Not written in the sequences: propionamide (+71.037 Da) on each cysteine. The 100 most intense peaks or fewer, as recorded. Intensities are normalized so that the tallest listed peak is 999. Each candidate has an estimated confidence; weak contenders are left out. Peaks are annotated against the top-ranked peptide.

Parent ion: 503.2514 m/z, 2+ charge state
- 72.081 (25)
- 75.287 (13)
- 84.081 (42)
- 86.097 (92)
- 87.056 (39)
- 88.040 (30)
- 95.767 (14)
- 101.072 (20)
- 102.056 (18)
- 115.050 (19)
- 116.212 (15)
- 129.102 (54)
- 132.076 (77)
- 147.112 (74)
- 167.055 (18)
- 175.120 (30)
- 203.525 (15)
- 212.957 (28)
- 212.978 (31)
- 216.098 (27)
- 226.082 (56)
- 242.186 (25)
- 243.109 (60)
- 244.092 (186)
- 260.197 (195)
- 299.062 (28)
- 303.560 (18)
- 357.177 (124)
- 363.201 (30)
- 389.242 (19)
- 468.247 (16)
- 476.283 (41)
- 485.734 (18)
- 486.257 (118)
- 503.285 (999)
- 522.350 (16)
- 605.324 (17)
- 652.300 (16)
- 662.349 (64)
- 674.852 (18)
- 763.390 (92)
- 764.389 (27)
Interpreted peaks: 86.10: imm. L/I | 87.06: a1 | 101.07: imm. Q | 102.06: imm. E | 175.12: y1 | 226.08: b2-NH3 | 243.11: b2 | 363.20: y3 | 476.28: y4 | 605.32: y5 | 662.35: y6 | 763.39: y7 | 764.39: y7 M+1
Ranked matches:
- NQTGEITSR - 0.99
Elemental formula: C39H68N14O17 | Error: -0.4 ppm | Share of listed intensity explained: 20% | Bonds covered: 6 of 8 | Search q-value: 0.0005 | Protein's organism: Bos taurus

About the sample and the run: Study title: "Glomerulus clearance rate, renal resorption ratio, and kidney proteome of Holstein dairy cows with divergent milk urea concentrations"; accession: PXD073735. Taxon: Bos taurus. The sample: strain: German Holstein; material: kidney cortex and medulla; medium: total mixed ration, 15% crude protein. The peptides result from digestion with trypsin. Acquired on Q Exactive HF.